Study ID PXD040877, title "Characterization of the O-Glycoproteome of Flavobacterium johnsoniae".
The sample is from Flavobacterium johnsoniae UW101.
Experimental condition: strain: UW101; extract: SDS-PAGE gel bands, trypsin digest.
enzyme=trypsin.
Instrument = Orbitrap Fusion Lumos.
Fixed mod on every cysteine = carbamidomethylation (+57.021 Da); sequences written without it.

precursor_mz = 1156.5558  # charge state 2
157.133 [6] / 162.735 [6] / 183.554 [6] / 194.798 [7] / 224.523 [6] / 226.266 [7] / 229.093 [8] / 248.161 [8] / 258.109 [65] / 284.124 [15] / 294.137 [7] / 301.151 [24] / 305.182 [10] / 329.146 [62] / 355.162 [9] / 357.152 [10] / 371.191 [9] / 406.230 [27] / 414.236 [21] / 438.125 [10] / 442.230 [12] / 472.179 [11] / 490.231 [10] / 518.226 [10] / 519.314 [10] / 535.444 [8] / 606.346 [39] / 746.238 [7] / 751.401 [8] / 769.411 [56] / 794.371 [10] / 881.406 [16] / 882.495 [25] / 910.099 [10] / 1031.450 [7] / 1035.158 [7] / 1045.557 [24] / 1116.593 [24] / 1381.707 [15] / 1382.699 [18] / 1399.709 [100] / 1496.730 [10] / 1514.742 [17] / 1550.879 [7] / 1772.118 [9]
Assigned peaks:
1399.71: y13
258.11: b3
329.15: b4
769.41: y7
606.35: y6
406.23: y4
882.50: y8
1116.59: y10
301.15: a4
1045.56: y9
414.24: a5
1382.70: y13-H2O M+1
1514.74: y14
284.12: PGE internal
1381.71: y13-H2O
442.23: b5
472.18: NNQD internal
519.31: y5
1496.73: y14-H2O
518.23: PGEAY internal
305.18: y3
357.15: NNQ internal
355.16: PGEA internal
371.19: ADAI internal
751.40: y7-H2O
248.16: y2
229.09: NN internal
Ranking:
- AADAINNQDPGEAYIYSLTGTK	near certain, 99%
Mods: none | Elemental formula: C100H154N26O37 | Calculated mass: 2311.0968 Da | Mass error: +0.1 ppm | Matched intensity: 82% | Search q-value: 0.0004 | Protein match: Hypothetical lipoprotein (Fjoh_0092, A5FNU6) | Location: 317-338 | Protein's organism: Flavobacterium johnsoniae | Neutral mass: 2311.097 Da | Specificity: one end was not made by the enzyme | Stretches of unproven order: A1-D3, N6-Q8, P10-E12, T21-K22